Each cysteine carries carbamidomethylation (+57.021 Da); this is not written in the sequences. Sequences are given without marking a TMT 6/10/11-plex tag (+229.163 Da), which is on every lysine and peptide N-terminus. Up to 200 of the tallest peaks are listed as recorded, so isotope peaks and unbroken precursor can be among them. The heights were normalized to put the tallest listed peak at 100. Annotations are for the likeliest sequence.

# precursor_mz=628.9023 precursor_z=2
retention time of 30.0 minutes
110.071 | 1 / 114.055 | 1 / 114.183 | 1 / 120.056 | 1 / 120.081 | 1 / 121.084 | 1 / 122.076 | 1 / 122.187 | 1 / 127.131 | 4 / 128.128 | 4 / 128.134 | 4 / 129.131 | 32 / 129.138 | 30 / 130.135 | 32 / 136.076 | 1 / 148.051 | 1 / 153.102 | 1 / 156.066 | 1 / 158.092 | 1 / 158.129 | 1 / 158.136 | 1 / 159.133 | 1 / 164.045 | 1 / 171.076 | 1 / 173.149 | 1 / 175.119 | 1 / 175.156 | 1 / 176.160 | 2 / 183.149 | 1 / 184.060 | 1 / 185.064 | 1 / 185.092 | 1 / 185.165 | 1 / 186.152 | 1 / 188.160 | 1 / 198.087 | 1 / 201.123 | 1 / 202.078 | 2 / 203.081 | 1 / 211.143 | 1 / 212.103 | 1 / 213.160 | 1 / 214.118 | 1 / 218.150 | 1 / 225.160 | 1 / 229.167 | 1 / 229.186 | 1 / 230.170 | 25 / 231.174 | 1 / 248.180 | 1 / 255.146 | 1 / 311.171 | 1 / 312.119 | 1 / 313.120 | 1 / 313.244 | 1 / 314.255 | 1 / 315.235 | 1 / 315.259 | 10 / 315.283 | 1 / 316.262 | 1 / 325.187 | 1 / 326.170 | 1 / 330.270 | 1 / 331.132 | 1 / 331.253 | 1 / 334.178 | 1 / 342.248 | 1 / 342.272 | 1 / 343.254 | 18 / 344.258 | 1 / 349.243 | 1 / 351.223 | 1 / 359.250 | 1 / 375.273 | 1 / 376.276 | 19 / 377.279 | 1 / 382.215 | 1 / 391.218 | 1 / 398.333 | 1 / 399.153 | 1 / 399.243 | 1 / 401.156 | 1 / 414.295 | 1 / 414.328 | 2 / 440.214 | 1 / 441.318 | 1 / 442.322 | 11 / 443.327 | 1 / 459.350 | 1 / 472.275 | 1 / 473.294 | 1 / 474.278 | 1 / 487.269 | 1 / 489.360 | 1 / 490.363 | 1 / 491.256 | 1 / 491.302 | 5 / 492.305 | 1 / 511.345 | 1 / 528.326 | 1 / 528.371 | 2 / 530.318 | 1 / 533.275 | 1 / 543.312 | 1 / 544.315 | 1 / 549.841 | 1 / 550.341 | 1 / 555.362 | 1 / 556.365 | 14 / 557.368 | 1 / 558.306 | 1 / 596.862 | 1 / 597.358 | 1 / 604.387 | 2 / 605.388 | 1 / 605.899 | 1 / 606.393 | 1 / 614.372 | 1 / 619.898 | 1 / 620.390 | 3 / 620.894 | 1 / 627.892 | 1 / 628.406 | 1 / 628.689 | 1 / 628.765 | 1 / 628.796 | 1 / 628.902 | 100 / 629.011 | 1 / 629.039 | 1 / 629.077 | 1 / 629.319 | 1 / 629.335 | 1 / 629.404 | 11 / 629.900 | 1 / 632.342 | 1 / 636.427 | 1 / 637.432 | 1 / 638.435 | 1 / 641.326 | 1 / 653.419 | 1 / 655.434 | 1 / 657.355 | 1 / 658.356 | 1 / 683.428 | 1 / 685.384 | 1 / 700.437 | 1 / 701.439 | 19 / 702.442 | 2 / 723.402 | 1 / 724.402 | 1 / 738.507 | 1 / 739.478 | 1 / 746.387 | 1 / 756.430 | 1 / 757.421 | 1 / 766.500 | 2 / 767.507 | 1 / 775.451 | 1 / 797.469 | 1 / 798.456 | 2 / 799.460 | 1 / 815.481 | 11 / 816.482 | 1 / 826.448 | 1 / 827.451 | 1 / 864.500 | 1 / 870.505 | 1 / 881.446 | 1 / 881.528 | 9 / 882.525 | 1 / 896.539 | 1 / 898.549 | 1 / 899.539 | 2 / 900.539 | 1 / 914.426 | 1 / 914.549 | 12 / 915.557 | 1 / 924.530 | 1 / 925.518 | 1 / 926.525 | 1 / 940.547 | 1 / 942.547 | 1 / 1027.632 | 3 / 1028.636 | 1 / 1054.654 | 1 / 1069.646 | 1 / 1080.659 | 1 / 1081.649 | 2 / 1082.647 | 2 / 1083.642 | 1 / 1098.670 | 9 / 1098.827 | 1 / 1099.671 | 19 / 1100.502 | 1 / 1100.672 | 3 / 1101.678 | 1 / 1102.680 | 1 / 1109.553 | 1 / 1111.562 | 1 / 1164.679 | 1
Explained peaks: 376.276 y(1), 491.302 y(2), 604.387 y(3), 701.439 y(4), 351.223 y(4)++, 815.481 y(5), 914.549 y(6), 343.254 b(1), 442.322 b(2), 556.365 b(3), 653.419 b(4), 766.500 b(5), 881.528 b(6), 359.250 y(1)-NH3, 473.294 y(2)-H2O, 474.278 y(2)-NH3, 683.428 y(4)-H2O, 797.469 y(5)-H2O, 798.456 y(5)-NH3, 399.243 y(5)-H2O++, 896.539 y(6)-H2O, 864.500 b(6)-NH3, 315.259 a(1), 414.328 a(2), 528.371 a(3), 738.507 a(5), 619.898 p-H2O++, 620.390 p-NH3++, 628.902 p++, 183.149 internal PI-CO, 211.143 internal PI, 212.103 internal NP, 214.118 internal VN, 311.171 internal VNP, 325.187 internal NPI, 326.170 internal PID, 440.214 internal NPID, 230.170 cleaved tag, 127.131 reporter, 128.128 reporter, 128.134 reporter, 129.131 reporter, 129.138 reporter, 130.135 reporter, 231.174 cleaved tag iso1, 316.262 a(1) iso1, 344.258 b(1) iso1, 377.279 y(1) iso1, 443.327 b(2) iso1, 492.305 y(2) iso1, 557.368 b(3) iso1, 605.388 y(3) iso1, 620.894 p-NH3++ iso1, 702.442 y(4) iso1, 767.507 b(5) iso1, 799.460 y(5)-NH3 iso1, 816.482 y(5) iso1, 882.525 b(6) iso1, 915.557 y(6) iso1
Likeliest peptide: IVNPIDK
Chance of being right: 99%
Modified residues: only the fixed ones | Formula: C52[13C]8H103N11[15N]2O15 | Theoretical neutral mass: 1255.7906 Da | Matched intensity: 80% | Protein: Nucleotidyltransferase (EU348_16275, A0A411DQK8) | Position in protein: 133-139

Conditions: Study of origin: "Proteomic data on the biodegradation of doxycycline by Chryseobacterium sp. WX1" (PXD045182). The analysed material came from Chryseobacterium sp. P567. Proteolytic enzyme: trypsin. These are HCD spectra acquired on Orbitrap Exploris 480.